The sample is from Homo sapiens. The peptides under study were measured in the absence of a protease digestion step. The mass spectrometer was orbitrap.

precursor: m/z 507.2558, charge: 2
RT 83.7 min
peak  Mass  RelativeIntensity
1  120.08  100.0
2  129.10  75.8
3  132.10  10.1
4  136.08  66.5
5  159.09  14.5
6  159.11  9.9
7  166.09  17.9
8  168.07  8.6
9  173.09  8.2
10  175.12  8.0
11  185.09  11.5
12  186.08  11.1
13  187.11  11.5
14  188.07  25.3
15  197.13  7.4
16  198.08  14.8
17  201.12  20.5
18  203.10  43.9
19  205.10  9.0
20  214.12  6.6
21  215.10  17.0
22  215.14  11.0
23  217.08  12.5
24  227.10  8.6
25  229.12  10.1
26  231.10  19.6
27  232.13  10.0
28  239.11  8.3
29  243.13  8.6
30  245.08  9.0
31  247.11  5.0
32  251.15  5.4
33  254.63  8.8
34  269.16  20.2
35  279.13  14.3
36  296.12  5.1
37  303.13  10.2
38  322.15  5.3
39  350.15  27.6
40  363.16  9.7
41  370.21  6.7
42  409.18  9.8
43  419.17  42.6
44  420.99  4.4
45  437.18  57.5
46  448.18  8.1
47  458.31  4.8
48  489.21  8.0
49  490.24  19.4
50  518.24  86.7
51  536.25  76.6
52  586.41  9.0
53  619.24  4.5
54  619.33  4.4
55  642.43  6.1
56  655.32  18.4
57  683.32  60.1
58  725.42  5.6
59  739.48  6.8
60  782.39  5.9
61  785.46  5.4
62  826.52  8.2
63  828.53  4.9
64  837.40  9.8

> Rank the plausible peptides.
[Gln->pyro-Glu]-QTHSVFVNV
Probability: 99%

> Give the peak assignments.
- immonium F, 120.08
- int. SV-CO, 159.11
- a2, 185.09
- int. SV, 187.11
- y2-H2O, 214.12
- y2-NH3, 215.10
- y2, 232.13
- int. TH, 239.11
- a3, 322.15
- b3, 350.15
- a4, 409.18
- b4-H2O, 419.17
- b4, 437.18
- b5-H2O, 518.24
- b5, 536.25
- a6, 655.32
- b6, 683.32
- b7, 782.39

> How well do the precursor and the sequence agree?
From the calculated m/z, 507.2562, an error of -0.7 ppm follows.

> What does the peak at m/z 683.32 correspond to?
The ion at m/z 683.32 is b6, corresponding to the first 6 residues (QTHSVF), charge 1+.